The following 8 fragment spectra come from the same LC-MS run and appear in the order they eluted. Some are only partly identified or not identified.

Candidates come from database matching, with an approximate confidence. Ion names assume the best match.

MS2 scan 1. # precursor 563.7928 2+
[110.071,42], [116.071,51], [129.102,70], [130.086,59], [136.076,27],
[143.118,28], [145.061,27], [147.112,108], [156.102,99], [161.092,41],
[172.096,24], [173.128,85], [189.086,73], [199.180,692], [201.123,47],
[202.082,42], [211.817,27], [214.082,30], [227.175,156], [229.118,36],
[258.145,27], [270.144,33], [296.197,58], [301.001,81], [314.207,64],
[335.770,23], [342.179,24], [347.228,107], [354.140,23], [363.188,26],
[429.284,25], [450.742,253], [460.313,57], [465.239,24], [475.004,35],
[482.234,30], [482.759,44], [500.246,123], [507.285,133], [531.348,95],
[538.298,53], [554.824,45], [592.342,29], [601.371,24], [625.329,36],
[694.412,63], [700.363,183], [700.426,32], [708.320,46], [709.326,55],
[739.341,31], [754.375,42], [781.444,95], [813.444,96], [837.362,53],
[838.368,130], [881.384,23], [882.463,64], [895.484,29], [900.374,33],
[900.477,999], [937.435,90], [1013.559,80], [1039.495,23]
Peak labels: y1 (147.112), y2 (347.228), y3 (460.313), y4 (531.348), y5 (694.412), y6 (781.444), y7 (895.484), b2 (145.061), y1-H2O (129.102), y1-NH3 (130.086), y8-H2O(2+) (482.759), b3-H2O (214.082), imm Y (136.076)
Shortlist:
* GSSNSYAIK(lac)K [40%]
* anything else [60%]

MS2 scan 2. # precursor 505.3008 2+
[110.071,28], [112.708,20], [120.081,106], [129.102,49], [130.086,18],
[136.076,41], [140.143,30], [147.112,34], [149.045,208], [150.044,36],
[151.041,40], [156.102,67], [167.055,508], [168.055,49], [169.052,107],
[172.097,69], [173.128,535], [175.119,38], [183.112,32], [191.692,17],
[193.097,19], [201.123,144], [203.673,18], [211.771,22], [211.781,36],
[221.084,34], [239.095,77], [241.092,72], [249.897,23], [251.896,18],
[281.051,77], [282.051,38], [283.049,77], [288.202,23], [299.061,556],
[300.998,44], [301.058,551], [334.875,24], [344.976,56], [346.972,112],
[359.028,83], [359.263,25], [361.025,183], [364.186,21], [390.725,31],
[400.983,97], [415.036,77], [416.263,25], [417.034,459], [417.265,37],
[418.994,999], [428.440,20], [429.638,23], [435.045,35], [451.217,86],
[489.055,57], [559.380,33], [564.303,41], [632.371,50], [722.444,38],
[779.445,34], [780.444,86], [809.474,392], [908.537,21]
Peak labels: y1 (147.112), y3 (359.263), y4 (559.380), y5 (722.444), y6 (809.474), y7 (908.537), b2 (201.123), b4 (451.217), y1-H2O (129.102), y1-NH3 (130.086), b2-H2O (183.112), a2 (173.128), imm Y (136.076)
Shortlist:
* TVSYK(lac)IVK [75%]
* anything else [25%]

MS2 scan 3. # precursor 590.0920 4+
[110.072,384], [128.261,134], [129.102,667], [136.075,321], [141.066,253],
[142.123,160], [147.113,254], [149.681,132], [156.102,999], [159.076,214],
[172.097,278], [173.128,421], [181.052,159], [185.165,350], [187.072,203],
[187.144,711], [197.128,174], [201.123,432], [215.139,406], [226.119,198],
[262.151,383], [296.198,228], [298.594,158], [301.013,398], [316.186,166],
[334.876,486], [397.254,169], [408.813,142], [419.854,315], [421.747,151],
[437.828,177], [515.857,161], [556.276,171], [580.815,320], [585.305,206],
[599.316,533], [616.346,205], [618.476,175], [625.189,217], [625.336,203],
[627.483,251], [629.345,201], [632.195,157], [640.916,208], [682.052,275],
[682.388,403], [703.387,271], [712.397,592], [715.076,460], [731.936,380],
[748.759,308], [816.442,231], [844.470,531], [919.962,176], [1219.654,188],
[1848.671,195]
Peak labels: y1 (147.113), y3 (397.254), y5 (599.316), y6 (712.397), y12(2+) (703.387), y15(2+) (844.470), y18(3+) (682.052), y19(3+) (715.076), y20(3+) (748.759), b2 (215.139), y1-H2O (129.102), b2-H2O (197.128), b3-H2O (296.198), a2 (187.144), imm H (110.072), y18(3+) isotope (682.388)
Shortlist:
* ITVIDKPGKPEGPLK(lac)ISDIHK [40%]
* anything else [60%]

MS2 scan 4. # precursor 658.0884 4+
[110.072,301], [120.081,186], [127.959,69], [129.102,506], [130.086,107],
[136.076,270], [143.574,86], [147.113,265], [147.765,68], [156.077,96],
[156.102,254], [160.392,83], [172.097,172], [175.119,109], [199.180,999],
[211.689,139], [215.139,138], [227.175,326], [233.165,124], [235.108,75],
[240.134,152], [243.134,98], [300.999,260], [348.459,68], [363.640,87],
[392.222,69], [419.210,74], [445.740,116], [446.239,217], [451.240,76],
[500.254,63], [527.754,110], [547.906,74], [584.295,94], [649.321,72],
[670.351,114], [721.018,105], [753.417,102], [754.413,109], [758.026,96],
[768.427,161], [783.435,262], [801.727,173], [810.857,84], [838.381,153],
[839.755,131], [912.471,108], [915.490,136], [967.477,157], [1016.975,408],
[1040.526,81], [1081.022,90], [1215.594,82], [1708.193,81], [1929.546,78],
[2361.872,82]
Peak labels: y1 (147.113), y6 (670.351), y7 (783.435), y7(2+) (392.222), y8 (912.471), y9 (1040.526), y18(2+) (1016.975), y19(2+) (1081.022), y19(3+) (721.018), y21(3+) (801.727), b2 (227.175), y1-H2O (129.102), y1-NH3 (130.086), a2 (199.180), internal IE-CO (215.139), internal IE (243.134), imm H (110.072), imm F (120.081)
Shortlist:
* IIIEKPFGK(lac)DSDSSQELSDHLAK [30%]
* anything else [70%]

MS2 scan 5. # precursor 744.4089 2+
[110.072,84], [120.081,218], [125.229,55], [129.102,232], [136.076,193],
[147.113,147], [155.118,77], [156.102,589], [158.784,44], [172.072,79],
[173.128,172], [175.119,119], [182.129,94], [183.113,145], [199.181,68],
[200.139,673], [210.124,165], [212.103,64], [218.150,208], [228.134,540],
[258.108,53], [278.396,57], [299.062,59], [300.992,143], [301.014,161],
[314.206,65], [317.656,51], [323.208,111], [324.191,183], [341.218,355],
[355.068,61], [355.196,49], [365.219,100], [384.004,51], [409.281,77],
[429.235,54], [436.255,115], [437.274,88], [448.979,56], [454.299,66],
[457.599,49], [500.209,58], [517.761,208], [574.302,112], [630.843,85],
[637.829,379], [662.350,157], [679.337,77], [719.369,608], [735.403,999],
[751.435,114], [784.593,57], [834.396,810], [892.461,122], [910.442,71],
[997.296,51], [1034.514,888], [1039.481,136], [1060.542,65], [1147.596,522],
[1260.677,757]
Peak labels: y1 (147.113), y2 (218.150), y3 (365.219), y4 (436.255), y6 (662.350), y7 (719.369), y8 (834.396), y9 (1034.514), y9(2+) (517.761), y10 (1147.596), y10(2+) (574.302), y11 (1260.677), y11(2+) (630.843), b2 (228.134), b3 (341.218), b4 (454.299), y1-H2O (129.102), b2-H2O (210.124), b3-H2O (323.208), b3-NH3 (324.191), b4-NH3 (437.274), b6-H2O (751.435), a2 (200.139), parent-H2O(2+) (735.403), internal LK(lac) (314.206), internal LK(lac)D (429.235), imm F (120.081)
Shortlist:
* QVLLK(lac)DGPEAFAK [90%]
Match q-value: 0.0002
Residues the ladder does not order: Q1-V2, P8-E9

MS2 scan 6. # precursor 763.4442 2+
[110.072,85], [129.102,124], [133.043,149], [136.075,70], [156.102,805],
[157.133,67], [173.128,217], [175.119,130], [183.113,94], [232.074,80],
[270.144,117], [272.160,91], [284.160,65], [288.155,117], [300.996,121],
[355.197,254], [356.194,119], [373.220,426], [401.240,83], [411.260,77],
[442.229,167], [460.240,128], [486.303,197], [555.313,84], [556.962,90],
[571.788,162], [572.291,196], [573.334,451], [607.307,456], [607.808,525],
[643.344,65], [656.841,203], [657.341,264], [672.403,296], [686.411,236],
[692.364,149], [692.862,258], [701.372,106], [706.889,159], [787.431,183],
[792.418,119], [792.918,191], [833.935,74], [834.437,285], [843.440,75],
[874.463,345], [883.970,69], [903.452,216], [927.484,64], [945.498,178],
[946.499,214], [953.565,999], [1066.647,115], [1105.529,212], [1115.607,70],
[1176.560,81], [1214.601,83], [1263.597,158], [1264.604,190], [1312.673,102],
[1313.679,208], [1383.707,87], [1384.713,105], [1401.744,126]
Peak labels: y6 (686.411), y9 (953.565), y10 (1066.647), b4 (460.240), b5 (573.334), y1-H2O (129.102), b4-H2O (442.229), b5-H2O (555.313)
Shortlist:
* ATSK(lac)LPAVPETVLK [40%]
* anything else [60%]

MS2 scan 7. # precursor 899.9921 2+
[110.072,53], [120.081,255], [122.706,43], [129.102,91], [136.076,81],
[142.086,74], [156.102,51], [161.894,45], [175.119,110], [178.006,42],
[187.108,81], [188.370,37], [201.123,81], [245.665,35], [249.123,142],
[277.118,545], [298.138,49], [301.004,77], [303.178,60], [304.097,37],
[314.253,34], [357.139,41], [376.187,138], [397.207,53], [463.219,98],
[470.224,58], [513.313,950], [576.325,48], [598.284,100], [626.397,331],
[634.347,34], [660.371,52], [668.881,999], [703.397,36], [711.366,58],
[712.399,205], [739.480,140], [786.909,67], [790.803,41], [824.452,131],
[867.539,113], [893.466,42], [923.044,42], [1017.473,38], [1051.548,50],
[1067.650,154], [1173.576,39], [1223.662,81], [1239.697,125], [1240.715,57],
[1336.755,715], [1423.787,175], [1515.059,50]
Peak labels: y1 (175.119), y2 (303.178), y4 (513.313), y5 (626.397), y8 (1067.650), y10 (1239.697), y11 (1336.755), y11(2+) (668.881), y12 (1423.787), y12(2+) (712.399), b2 (277.118), b3 (376.187), b4 (463.219), b10 (1173.576), y11-NH3(2+) (660.371), y12-H2O(2+) (703.397), a2 (249.123), internal VS (187.108), internal SPGD (357.139), internal PGDK(hib)QV (711.366), imm F (120.081)
Shortlist:
* FEVSPGDK(hib)QVLPLQR [90%]
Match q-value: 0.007
Protein: Cytochrome P450 6k1-like (LOC113203675, A0A6J1S686)
Residues the ladder does not order: F1-E2, G6-D7, K8-V10, P12-L13

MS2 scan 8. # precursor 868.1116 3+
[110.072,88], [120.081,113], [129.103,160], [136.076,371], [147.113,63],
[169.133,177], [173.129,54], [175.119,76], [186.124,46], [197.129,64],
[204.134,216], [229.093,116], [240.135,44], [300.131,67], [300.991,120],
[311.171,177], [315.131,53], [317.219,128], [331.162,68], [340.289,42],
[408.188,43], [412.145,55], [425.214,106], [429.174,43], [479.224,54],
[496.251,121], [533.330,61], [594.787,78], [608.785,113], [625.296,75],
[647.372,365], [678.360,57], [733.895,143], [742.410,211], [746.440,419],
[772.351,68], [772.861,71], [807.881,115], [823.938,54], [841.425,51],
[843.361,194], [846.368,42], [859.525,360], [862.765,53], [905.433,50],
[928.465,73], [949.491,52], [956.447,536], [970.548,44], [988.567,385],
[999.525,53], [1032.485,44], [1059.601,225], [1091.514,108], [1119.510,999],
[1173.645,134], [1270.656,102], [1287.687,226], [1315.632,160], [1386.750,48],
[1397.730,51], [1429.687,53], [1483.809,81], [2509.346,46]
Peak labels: y1 (147.113), y2 (204.134), y3 (317.219), b8 (843.361), b9 (956.447), b10 (1119.510), b11(2+) (608.785), b12 (1315.632), b13 (1429.687), b15(2+) (807.881), y1-H2O (129.103), y2-H2O (186.124), y8-NH3 (970.548), a10 (1091.514), internal NNA (300.131), internal PVN (311.171), internal NAE (315.131), internal PVNN (425.214), internal NNAE (429.174), internal PVNNA (496.251), internal PVNNAE (625.296), imm H (110.072), imm Y (136.076)
Shortlist:
* YDAGDHLALYPVNNAELVN(deam)K(hib)LGK at M+1 [85%]
* anything else [15%]
Protein: NADPH--cytochrome P450 reductase (LOC113201764, A0A6J1RQR8)
Residues the ladder does not order: Y1-A8, N14-A15, E16-K20

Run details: Derived from Frankliniella sp. BIOUG14947-G11. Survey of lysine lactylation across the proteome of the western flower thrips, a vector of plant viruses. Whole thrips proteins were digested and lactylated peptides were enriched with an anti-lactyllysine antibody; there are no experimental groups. Recorded for this sample: material: whole insect; extract: anti-lactyllysine immunoaffinity enrichment. Protein cleavage by trypsin. For these measurements the instrument was Q Exactive HF and fragmentation was done by HCD.